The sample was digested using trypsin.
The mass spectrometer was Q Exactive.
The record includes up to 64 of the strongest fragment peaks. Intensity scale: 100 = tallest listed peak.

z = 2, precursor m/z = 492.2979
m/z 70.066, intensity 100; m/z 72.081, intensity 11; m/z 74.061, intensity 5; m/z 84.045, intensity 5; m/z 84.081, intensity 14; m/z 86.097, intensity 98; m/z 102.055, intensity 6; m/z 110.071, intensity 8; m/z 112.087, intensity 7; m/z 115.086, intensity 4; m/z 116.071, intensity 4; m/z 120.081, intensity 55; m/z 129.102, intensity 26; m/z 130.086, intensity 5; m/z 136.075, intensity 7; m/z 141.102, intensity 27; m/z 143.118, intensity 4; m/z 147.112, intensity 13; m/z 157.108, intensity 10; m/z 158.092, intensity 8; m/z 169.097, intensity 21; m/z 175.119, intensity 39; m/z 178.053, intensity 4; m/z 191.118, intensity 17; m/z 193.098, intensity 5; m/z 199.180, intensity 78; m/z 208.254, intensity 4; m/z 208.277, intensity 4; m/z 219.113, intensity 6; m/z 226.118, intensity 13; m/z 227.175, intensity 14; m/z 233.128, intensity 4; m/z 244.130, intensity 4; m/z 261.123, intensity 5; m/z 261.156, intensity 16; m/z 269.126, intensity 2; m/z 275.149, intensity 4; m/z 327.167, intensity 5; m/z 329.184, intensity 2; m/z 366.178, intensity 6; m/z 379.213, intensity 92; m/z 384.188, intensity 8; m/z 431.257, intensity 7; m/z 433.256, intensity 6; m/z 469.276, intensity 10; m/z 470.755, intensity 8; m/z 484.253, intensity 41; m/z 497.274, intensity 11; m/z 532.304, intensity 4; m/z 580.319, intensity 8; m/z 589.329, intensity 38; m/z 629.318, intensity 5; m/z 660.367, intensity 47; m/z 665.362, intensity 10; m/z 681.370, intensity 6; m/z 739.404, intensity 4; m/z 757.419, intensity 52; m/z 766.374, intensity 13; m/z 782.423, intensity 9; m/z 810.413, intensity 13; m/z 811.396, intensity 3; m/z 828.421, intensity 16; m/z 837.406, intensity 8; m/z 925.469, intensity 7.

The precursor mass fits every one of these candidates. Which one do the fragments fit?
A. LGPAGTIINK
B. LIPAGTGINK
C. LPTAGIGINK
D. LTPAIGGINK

B, LIPAGTGINK.

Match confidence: near certain
Peaks accounted for:
70.066,immonium P
86.097,immonium L/I
379.213,y8++
199.180,a2
757.419,y8
660.367,y7
589.329,y6
141.102,int PA-CO
129.102,y1-H2O
169.097,int PA
261.156,y2
84.081,immonium K-NH3
227.175,b2
226.118,int PAG
147.112,y1
497.274,int PAGTGI
384.188,int PAGTG
431.257,y4
130.086,y1-NH3
327.167,int PAGT
74.061,immonium T
244.130,y2-NH3
739.404,y8-H2O
532.304,y5
329.184,int GTGI
Probable second peptide in the scan: RYIFTER [z=2] - y1 175.119, b3 433.256, b4 580.319, y5 665.362, b5 681.370, b6 810.413, y6 828.421